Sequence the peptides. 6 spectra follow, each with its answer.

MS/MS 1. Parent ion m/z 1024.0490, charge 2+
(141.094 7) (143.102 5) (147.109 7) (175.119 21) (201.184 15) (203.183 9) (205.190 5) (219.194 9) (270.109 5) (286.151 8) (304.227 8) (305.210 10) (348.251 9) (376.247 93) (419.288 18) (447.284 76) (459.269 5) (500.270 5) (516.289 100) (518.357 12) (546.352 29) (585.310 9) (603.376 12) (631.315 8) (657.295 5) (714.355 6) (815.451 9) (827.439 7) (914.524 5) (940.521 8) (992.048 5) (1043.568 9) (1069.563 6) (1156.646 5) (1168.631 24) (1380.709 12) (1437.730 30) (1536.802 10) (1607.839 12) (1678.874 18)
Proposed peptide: (itraq8)-AAVGPDVEIIM(ox)DGGVQR - 0.99
Residues whose order the peaks leave open: P5-D6, I10-M11, G14-Q16
Interpreted peaks:
mz,ion
175.12,y1
270.11,internal GPD
286.15,y2-NH3
305.21,tag ion
348.25,a1
376.25,b1
419.29,a2
447.28,b2
459.27,y4
516.29,y5
518.36,a3
546.35,b3
603.38,b4
631.32,y6
714.36,y13-NH3^2
815.45,b6
827.44,y8-CH4SO
914.52,b7
940.52,y9-CH4SO
992.05,precursor-CH4SO^2
1043.57,b8
1069.56,y10-CH4SO
1156.65,b9
1168.63,y11-CH4SO
1380.71,y13-CH4SO
1437.73,y14-CH4SO
1536.80,y15-CH4SO
1607.84,y16-CH4SO

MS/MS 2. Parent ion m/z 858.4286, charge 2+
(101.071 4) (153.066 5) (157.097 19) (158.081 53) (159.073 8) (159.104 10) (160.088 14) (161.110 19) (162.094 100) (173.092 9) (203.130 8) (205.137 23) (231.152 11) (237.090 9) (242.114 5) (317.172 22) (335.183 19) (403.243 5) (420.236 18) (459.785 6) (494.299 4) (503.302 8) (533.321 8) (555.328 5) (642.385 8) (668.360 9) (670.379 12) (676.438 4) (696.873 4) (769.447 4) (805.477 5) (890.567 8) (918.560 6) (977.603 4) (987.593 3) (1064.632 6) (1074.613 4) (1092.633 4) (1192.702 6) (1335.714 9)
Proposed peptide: (itraq8)-RGSVTLSSQDGSM(ox)A - 0.90
Residues whose order the peaks leave open: R1-T5, Q9-D10, M13-A14
Interpreted peaks:
mz,ion
101.07,imm Q
173.09,y2-CH4SO
237.09,y2
494.30,b7-H2O^2
503.30,b7^2
668.36,b10^2
696.87,b11^2
805.48,b5
890.57,a6
918.56,b6
987.59,b7-H2O
1064.63,a8
1074.61,b8-H2O
1092.63,b8
1335.71,b10

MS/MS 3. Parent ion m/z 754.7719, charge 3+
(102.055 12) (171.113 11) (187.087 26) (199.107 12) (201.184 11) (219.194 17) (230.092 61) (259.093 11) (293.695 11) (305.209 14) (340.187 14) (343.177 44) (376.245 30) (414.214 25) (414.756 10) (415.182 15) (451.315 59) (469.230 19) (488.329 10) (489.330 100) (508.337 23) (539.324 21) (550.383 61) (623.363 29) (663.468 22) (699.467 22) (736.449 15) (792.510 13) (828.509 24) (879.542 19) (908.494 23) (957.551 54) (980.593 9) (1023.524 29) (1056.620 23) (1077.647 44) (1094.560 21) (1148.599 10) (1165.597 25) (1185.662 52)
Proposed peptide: (itraq8)-AIPIEEVEPTSEIVK(itraq8) - 0.99
Residues whose order the peaks leave open: P3-I4
Interpreted peaks:
mz,ion
102.06,imm E
171.11,internal PT-CO
199.11,internal PT
259.09,internal EE
305.21,tag ion
340.19,internal PIE
376.25,b1
415.18,internal EPTS
451.32,y1
469.23,internal PIEE
489.33,b2
539.32,y7^2
550.38,y2
663.47,y3
699.47,b4
792.51,y4
828.51,b5
879.54,y5
957.55,b6
980.59,y6
1056.62,b7
1077.65,y7
1185.66,b8

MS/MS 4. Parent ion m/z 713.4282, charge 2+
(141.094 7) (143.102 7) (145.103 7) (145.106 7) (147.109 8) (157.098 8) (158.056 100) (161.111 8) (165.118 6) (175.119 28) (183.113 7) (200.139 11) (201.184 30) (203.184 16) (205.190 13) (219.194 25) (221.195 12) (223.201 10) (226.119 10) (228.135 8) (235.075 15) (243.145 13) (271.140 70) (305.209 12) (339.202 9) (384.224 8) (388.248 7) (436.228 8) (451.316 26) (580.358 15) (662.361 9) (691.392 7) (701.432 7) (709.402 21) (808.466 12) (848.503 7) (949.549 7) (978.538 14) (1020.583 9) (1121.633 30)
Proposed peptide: (itraq8)-TATFAIGTLAR - 0.90
Residues whose order the peaks leave open: A5-A10
Interpreted peaks:
mz,ion
175.12,y1
701.43,y7
848.50,y8
949.55,y9
1020.58,y10

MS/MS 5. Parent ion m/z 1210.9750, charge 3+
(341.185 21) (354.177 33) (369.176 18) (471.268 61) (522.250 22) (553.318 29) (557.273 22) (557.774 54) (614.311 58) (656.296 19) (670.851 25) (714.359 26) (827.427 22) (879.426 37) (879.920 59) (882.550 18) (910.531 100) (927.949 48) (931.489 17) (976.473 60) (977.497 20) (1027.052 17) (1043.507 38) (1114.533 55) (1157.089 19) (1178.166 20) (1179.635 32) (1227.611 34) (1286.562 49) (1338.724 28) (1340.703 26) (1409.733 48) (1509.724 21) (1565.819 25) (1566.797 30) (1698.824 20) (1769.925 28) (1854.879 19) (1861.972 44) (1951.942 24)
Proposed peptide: (itraq8)-M(ox)EADYIALISSAIAPGQAVANVNLANLEPAQR - 0.90
Residues whose order the peaks leave open: M1-I6, S10-A14, P15-V19, N21-A25, N26-E28, P29-R32
Interpreted peaks:
mz,ion
354.18,internal APGQ
471.27,y4
827.43,y7
931.49,y18^2
1043.51,b6
1114.53,b7
1227.61,b8
1338.72,y12
1340.70,b9
1409.73,y13
1769.93,b14
1861.97,y18

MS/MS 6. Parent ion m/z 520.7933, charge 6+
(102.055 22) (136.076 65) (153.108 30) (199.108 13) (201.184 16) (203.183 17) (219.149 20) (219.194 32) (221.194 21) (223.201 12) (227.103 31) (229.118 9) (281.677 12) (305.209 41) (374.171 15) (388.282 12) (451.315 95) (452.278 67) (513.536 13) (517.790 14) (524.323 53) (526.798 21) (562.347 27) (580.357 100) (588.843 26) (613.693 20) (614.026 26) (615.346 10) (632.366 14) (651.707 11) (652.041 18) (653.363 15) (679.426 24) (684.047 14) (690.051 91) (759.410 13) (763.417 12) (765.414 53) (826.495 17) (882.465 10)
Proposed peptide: (itraq8)-FYK(itraq8)EETK(itraq8)NDPEFVEK(itraq8) - 0.99
Residues whose order the peaks leave open: T6-K7, P10-E11
Interpreted peaks:
mz,ion
102.06,imm E
136.08,imm Y
199.11,internal PE-CO
227.10,internal PE
229.12,internal VE
281.68,y2-H2O^2
305.21,tag ion
374.17,internal PEF
451.32,y1
452.28,b1
517.79,precursor-H2O^6
524.32,b3^2
526.80,y6^2
562.35,y2-H2O
580.36,y2
588.84,b4^2
613.69,b7^3
614.03,b7^3+i
615.35,b2
651.71,b8^3
652.04,b8^3+i
653.36,b5^2
679.43,y3
690.05,b9^3
763.42,internal TK(itraq8)ND
765.41,b11^3
826.50,y4

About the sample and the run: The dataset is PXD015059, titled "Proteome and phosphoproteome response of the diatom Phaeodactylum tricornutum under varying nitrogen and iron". organism=Phaeodactylum tricornutum. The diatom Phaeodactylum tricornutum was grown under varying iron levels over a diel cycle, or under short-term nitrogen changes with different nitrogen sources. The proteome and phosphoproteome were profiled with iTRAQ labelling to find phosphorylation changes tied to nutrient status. For digestion, trypsin was used. Data acquired on LTQ Orbitrap Velos.